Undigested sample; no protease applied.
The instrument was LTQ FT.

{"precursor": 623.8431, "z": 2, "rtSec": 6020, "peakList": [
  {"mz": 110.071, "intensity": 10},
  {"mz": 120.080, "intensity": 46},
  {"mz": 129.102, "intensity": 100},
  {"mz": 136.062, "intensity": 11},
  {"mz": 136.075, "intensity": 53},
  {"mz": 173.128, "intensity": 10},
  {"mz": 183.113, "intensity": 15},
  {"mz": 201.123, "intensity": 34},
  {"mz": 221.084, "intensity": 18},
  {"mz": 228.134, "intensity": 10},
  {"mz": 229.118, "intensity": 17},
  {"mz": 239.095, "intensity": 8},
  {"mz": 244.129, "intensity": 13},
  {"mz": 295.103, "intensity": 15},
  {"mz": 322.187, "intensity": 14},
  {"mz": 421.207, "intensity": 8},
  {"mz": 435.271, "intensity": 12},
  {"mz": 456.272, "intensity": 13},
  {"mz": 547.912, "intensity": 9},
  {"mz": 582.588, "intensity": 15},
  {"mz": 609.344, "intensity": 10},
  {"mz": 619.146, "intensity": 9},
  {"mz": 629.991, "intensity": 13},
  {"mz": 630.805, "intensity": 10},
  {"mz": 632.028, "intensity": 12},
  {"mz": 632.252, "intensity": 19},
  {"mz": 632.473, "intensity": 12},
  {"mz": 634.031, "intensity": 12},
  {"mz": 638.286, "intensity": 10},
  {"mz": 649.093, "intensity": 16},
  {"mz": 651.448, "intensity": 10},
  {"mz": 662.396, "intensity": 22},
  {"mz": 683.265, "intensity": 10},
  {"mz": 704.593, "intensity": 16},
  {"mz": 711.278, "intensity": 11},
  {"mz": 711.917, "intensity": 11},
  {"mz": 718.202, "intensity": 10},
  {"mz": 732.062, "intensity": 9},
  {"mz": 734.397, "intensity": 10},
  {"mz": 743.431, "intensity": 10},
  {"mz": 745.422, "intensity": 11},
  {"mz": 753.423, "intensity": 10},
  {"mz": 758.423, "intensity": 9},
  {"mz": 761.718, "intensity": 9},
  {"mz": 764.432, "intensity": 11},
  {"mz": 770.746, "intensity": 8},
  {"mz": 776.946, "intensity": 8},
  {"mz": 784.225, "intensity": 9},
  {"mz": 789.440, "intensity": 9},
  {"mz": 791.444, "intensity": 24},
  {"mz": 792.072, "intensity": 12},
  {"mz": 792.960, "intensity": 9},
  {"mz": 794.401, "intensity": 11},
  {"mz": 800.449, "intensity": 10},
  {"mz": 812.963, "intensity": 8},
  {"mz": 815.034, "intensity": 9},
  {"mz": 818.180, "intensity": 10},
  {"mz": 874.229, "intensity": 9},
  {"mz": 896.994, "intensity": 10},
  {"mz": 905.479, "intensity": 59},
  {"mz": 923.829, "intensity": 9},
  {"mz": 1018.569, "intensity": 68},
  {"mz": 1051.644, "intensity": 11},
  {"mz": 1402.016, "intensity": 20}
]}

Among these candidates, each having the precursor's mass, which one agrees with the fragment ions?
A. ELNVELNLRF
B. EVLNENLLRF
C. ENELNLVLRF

Candidate B. Matching the b and y ions to the spectrum gives 4 for A, 7 for B and 2 for C.

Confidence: near certain
Annotated peaks: 1018.569 is y8 | 905.479 is y7 | 120.080 is Imm-F | 201.123 is a2 | 791.444 is y6 | 662.396 is y5 | 229.118 is b2 | 322.187 is y2 | 435.271 is y3 | 794.401 is b7-H2O